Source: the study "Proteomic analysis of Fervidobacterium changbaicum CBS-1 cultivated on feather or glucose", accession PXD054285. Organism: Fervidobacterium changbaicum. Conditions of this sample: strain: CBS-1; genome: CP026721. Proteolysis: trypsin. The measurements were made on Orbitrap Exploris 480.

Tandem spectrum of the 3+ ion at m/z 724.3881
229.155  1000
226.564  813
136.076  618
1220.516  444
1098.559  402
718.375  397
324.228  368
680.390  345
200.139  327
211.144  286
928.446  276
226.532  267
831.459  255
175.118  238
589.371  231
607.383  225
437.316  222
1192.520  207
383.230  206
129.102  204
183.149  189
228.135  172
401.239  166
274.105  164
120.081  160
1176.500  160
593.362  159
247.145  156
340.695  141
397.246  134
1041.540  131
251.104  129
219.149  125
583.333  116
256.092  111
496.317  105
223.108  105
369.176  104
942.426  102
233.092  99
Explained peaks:
* 136.076 = imm(Y)
* 175.118 = y1
* 200.139 = a2
* 228.135 = b2
* 718.375 = y6
* 831.459 = y7
Shortlist:
1) NIILSHSAGIGNYLSEDIVR (60%)